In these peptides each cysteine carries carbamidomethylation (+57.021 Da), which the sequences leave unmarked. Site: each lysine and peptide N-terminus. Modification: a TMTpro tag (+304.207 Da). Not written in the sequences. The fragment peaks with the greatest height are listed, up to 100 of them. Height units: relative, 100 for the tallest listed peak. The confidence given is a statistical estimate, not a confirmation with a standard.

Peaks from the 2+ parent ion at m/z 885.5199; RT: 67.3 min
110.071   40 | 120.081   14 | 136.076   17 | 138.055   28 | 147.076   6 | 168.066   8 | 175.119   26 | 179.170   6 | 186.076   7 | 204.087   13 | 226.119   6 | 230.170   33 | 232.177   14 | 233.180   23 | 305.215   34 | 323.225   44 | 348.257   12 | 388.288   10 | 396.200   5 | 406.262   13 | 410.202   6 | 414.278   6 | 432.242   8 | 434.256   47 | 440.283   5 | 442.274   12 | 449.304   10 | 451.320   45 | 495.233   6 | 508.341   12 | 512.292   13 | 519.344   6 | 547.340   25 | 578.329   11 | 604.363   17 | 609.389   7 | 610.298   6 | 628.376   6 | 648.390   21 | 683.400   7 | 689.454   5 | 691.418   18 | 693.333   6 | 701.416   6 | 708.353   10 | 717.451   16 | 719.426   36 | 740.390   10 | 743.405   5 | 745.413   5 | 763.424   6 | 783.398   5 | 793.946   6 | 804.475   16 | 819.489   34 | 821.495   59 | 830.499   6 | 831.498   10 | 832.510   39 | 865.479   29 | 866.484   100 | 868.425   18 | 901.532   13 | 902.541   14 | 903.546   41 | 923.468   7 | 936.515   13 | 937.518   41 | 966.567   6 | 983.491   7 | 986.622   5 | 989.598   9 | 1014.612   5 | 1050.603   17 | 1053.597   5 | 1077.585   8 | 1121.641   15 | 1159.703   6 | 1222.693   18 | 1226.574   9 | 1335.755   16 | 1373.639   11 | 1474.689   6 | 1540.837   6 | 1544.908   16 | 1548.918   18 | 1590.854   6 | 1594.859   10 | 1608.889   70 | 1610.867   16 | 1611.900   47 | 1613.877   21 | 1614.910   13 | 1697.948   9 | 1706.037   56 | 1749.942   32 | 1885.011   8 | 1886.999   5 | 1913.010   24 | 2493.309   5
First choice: ELGISPIM(+15.99)TGK
ID confidence: fairly high, 90%
Alternatives: none found
Modifications: oxidation on M8; Elemental formula: C66[13C]14H138N14[15N]4O23S; Precursor mass error: -0.1 ppm; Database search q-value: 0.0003; Observed mass: 1769.025 Da; Stretches of unproven order: none
Annotated peaks: 451.320: y1+; 508.341: y2+; 609.389: y3+; 966.567: y6+; 1053.597: y7+; 434.256: b1+; 547.340: b2+; 604.363: b3+; 717.451: b4+; 804.475: b5+; 901.532: b6+; 1014.612: b7+; 989.598: y7-CH4SO+; 1159.703: y9-CH4SO+; 406.262: a1+; 519.344: a2+; 689.454: a4+; 986.622: a7+; 305.215: whole tag; 902.541: b6+ isotope

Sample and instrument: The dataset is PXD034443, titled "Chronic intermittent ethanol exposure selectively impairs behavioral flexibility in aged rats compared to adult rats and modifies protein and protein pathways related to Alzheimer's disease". The sample comes from Rattus norvegicus. Conditions of this sample: material: hippocampus; time: aged (70 weeks old at start); tmt mix: ethanol gavage and water gavage rats; fraction: 8. Digestion protease: trypsin. The experiment used Q Exactive HF as its mass spectrometer.